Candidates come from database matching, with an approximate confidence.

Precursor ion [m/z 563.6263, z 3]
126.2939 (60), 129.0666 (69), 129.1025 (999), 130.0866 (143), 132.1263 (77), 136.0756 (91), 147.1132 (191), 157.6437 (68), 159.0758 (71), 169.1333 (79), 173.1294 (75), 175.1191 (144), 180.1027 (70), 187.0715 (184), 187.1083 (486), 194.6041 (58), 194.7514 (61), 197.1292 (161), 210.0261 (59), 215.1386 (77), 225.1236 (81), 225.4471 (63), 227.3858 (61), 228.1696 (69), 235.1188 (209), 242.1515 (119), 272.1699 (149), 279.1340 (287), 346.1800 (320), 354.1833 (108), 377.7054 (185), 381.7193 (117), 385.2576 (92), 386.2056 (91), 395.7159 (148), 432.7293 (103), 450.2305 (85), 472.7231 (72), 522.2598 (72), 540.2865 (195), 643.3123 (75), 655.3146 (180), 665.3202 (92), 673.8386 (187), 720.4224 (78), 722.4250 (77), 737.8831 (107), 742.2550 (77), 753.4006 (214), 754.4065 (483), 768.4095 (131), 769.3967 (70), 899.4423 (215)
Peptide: DVKPHNVMIDHQQK - 0.99
Modifications: none
Elemental formula: C72H117N23O22S
Mass error: +6.3 ppm
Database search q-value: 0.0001
Source protein: Casein kinase II subunit alpha' (Csnk2a2, O54833)
Residues: 157-170
Taxon: Mus musculus
Precursor neutral mass: 1687.857 Da
Fragment ions:
129.1025 → y1-H2O
130.0866 → y1-NH3
147.1132 → y1
187.1083 → a2
346.1800 → b6^2+
386.2056 → y3-NH3
395.7159 → b7^2+
450.2305 → y7^2+
540.2865 → y4
655.3146 → y5
665.3202 → y11-NH3^2+
673.8386 → y11^2+
737.8831 → y12^2+
768.4095 → y6
899.4423 → y7

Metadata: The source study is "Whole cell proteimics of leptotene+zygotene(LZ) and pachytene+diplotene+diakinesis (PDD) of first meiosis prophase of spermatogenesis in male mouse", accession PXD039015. The sample is from Mus musculus. The proteins underwent trypsin digestion. Fragmentation: HCD; instrument: Q Exactive Plus.